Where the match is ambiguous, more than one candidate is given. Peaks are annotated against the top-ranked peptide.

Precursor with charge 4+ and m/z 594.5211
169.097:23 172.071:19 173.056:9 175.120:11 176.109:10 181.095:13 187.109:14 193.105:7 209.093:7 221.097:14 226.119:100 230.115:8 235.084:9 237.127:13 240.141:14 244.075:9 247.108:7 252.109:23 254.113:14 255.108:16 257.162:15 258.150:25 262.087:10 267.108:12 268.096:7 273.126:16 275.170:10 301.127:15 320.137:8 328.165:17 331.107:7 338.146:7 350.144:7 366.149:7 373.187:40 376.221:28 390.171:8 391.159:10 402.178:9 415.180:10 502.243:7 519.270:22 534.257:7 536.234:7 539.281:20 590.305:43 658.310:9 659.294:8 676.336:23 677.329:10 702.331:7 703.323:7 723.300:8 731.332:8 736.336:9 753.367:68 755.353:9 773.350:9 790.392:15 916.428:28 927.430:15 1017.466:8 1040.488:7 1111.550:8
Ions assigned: 172.071 b2; 226.119 y5³⁺; 254.113 b3-NH3; 257.162 y2-H2O; 275.170 y2; 320.137 internal HEA-H2O; 338.146 internal HEA; 376.221 y3; 402.178 internal HYT; 539.281 y4; 676.336 y5; 773.350 y19³⁺; 790.392 y6; 927.430 y7; 1111.550 y9
Candidate peptides:
* GNVFSC(cam)SVM(ox)HEALHNHYTQK (high)
Formula: C101H151N31O32S2
Calculated monoisotopic mass: 2374.0583 Da
Share of listed intensity explained: 31%
Neutral mass: 2374.055 Da
Specificity: one end was not made by the enzyme
Order not shown by the fragments: V3-E11, A12-L13, Q19-K20

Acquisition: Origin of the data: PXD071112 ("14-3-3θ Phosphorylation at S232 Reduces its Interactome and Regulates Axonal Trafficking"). Derived from Mus musculus. Sample details: material: cerebral cortex; genotype: 14-3-3θ S232D knock-in; sex: female; time: 3 months of age; extract: anti-14-3-3θ immunoprecipitation. Enzymatic digestion was performed using trypsin. MS2 spectra: HCD, acquired on LTQ Orbitrap Velos.